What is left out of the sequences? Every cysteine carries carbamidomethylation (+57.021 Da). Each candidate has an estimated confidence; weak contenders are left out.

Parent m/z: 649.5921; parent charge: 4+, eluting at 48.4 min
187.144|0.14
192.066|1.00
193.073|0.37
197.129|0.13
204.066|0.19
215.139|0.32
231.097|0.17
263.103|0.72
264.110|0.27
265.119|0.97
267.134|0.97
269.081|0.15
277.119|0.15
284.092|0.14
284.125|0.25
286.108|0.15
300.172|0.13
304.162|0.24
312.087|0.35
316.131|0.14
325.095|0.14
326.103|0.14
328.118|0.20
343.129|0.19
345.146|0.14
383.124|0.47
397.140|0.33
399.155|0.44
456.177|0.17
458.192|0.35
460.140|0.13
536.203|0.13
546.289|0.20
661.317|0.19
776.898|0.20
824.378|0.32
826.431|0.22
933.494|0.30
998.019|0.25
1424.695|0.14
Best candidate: ATELWETIVKLETEKYDLEER - 90%
Chemical formula: C116H183N27O40
Explained intensity: 20%
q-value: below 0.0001
Observed mass: 2594.339 Da
Interpreted peaks:
| m/z | ion |
|---|---|
| 284.125 | b3-H2O |
| 304.162 | y2 |
| 546.289 | y4 |
| 661.317 | y5 |
| 776.898 | y12²⁺ |
| 824.378 | y6 |
| 826.431 | y13²⁺ |
| 933.494 | y15²⁺ |
| 998.019 | y16²⁺ |
| 1424.695 | y11 |

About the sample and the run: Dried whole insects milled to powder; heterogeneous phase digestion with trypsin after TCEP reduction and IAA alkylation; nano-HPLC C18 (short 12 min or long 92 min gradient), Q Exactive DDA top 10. Experimental condition: material: dried whole insect powder. The enzyme used for digestion was trypsin. Analysis was carried out on Q Exactive HF.